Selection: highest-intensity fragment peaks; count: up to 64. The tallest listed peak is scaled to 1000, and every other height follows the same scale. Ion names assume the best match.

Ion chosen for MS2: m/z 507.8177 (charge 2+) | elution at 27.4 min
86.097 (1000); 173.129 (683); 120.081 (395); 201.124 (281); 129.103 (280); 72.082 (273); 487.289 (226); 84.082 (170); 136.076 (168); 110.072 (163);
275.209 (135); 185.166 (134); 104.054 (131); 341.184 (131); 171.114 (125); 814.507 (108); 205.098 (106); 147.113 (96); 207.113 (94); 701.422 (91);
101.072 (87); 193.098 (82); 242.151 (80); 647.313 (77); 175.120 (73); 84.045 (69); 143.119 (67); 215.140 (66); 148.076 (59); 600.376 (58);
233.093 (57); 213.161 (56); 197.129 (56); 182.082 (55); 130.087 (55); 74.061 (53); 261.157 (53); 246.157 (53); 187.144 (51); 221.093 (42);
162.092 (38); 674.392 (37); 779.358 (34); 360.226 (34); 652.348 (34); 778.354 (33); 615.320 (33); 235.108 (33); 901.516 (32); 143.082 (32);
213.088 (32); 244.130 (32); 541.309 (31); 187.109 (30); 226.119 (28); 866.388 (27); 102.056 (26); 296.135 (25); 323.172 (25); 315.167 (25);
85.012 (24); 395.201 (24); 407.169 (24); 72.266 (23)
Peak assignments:
y1 147.113
y2 275.209
y4 487.289
y5 600.376
y6 701.422
y7 814.507
b2 201.124
y1-H2O 129.103
y1-NH3 130.087
a1 74.061
a2 173.129
internal VI-CO 185.166
internal IT-CO 187.144
internal IT-H2O 197.129
internal PD 213.088
internal VI 213.161
internal IT 215.140
internal DK 244.130
internal PDK 341.184
Imm-V 72.082
Imm-K-NH3 84.082
Imm-L/I 86.097
Best hit: TVITLPDKK
Estimated probability: 99%
Elemental formula: C46H83N11O14; Theoretical neutral mass: 1013.6121 Da; Error: +8.6 ppm; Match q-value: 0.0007; Species: Kuenenia stuttgartiensis; Measured neutral mass: 1013.621 Da; Residues whose order the peaks leave open: T1-V2, P6-D7

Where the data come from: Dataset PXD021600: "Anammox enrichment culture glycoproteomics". The study's record names Candidatus Kuenenia stuttgartensis and Candidatus Brocadia sapporoensis. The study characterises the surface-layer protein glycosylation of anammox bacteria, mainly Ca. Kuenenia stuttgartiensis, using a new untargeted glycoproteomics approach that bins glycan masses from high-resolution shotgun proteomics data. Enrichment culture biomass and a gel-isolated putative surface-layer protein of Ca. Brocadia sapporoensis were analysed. Recorded for this sample: material: enrichment culture biomass. Digestion protease: trypsin. Instrument: Q Exactive, HCD.